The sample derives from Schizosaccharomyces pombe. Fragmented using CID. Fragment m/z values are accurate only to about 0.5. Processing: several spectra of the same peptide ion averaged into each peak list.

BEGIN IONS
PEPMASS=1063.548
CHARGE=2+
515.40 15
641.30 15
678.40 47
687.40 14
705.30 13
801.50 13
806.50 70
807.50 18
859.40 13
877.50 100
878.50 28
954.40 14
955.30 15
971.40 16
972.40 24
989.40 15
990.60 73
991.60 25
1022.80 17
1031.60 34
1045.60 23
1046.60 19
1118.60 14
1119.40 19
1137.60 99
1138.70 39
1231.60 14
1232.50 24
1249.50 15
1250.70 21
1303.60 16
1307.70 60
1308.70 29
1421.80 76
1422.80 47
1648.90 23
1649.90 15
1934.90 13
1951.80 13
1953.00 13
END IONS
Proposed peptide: GC[Carbamidomethyl]LM[Oxidation]GGINGLFLAQYQVLR
Certainty: near certain, 99%
Chemical formula: C94H152N26O26S2 | Explained intensity: 85% | Cleavages seen: 11 of 18 | Organism: Schizosaccharomyces pombe
Interpreted peaks:
ion	m/z
y(4)	515.40
y(5)	678.40
b(7)-18	687.40
b(7)	705.30
y(6)	806.50
y(6) M+1	807.50
b(9)-17 or y(7)-18	859.40
y(7)	877.50
y(7) M+1	878.50
y(17)^2	955.30
b(10)-18	971.40
b(10)-17	972.40
b(10)	989.40
y(8)	990.60
y(8) M+1	991.60
b(11)-18	1118.60
y(9)	1137.60
y(9) M+1	1138.70
b(12)-18	1231.60
b(12)-17	1232.50
b(12)	1249.50
y(10)	1250.70
b(13)-17	1303.60
y(11)	1307.70
y(11) M+1	1308.70
y(12)	1421.80
y(12) M+1	1422.80
y(15)	1648.90
y(15) M+1	1649.90
b(18)-17	1934.90